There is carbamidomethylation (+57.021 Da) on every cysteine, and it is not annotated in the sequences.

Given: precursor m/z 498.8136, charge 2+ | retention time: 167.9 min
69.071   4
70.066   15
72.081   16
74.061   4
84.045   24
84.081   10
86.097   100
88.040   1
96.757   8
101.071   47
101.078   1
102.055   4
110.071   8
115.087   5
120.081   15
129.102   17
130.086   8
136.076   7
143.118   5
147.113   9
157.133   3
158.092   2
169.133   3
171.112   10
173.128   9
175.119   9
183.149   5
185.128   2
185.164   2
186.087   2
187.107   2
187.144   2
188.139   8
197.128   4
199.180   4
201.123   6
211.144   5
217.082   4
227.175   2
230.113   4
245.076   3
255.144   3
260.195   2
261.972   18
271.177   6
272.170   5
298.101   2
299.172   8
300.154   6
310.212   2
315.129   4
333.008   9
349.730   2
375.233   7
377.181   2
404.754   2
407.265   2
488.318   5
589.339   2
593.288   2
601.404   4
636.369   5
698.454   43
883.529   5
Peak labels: y1+ +R (175.12), y3+ +SI (375.23), y4+ +I (488.32), y5+ +L (601.40), y6+ +P (698.45), y6++ (349.73), y8+ +GQ (883.53), b2+ +IG (171.11), b3+ +Q (299.17), y1-NH3+ (158.09), y7-H2O++ (404.75), a2+ (143.12), a3+ (271.18), int(IS-CO) (173.13), int(PL-CO) (183.15), int(GQ) (186.09), int(LI-CO) (199.18), int(IS) (201.12), int(PL) (211.14), int(LI) (227.18), immonium P (70.07), immonium Q-NH3 (84.05), immonium L/I (86.10), immonium Q (101.07)
Likeliest peptide: IGQPLISIR
P(correct): 0.99
Modified residues: none; Calculated monoisotopic mass: 995.6128 Da; Error: -0.1 ppm; Cleavages seen: 7 of 8; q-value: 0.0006; Protein match: Ribosomal protein L10e/L16 domain-containing protein (TRIADDRAFT_63086, B3RMZ0); Protein positions: 131-139; Measured neutral mass: 995.613 Da

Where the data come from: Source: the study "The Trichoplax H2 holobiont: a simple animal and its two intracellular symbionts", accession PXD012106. Material from Trichoplax sp. H2 was analysed. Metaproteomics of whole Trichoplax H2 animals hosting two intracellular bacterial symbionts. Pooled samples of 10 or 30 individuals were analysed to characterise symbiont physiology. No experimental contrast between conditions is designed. The sample: material: whole animals. Enzyme: trypsin. MS instrument: Q Exactive | fragmentation: HCD.